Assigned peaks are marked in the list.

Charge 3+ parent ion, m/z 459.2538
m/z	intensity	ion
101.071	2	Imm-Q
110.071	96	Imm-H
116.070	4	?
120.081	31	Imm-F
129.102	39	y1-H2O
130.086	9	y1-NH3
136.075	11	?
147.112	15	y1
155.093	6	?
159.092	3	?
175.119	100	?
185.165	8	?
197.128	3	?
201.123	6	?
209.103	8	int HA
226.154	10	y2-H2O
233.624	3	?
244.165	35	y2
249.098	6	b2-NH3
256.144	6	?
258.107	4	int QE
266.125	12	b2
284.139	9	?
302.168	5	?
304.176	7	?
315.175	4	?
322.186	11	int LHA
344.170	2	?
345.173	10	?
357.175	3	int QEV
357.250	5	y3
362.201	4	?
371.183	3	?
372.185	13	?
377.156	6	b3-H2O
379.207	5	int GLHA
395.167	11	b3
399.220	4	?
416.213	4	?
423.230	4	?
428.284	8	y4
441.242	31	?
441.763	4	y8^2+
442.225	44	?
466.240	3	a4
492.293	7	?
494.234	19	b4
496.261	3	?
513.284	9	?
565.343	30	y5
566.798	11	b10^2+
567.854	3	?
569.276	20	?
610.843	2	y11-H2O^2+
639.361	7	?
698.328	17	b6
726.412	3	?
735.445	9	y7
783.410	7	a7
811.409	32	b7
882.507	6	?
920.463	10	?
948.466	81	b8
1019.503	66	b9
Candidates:
1) HQEVFGLHALPK: near certain, 99%
PTMs: none | Formula: C64H98N18O16 | Precursor error: -0.9 ppm | Share of listed intensity explained: 62% | Source protein: Alpha/beta hydrolase fold-3 domain-containing protein (SMACR_07896, A0A8S8ZJ97) | Residues: 77-88 | Organism: Sordaria macrospora | Neutral mass: 1374.740 Da | Residues the ladder does not order: H1-Q2

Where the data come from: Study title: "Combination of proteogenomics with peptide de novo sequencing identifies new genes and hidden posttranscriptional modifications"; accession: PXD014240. Sample species: Sordaria macrospora. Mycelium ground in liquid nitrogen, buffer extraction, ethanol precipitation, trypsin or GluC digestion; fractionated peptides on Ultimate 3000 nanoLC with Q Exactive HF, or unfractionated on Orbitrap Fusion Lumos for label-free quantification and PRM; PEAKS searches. Sample conditions: strain: R19027 (wild type); genotype: wild type; genome: PRJNA391581; material: mycelium; time: 7 days; medium: BMM liquid medium; method: trypsin digestion, pH 8. Peptides were generated by digestion with trypsin.